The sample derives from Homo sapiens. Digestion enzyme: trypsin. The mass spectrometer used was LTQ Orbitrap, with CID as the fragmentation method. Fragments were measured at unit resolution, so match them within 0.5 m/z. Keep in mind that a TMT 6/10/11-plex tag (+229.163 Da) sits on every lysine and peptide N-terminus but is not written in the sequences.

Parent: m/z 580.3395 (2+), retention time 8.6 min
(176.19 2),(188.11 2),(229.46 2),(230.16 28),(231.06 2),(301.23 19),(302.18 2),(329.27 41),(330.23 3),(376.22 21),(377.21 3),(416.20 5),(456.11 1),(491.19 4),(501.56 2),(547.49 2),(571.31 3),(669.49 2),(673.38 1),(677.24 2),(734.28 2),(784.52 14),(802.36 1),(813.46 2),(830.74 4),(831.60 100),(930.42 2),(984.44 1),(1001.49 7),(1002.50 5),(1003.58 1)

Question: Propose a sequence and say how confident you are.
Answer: VPGGEDK
Chance of being right: 99%

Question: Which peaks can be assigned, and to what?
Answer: a1+ 301.23, b1+ 329.27, y1+ 376.22, y1+ isotope 377.21, y6++ 416.20, y2+ 491.19, prec-H2O++ 571.31, b5+ 669.49, y5+ 734.28, b6+ 784.52, y6+ 831.60

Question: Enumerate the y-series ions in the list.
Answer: y1, y2, y5 and y6.

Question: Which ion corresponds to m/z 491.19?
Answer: The signal at m/z 491.19 corresponds to y2+, namely the last 2 residues (DK), charge 1+.

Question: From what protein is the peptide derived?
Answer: Proliferation marker protein Ki-67 (MKI67, P46013), residues 1423 to 1429.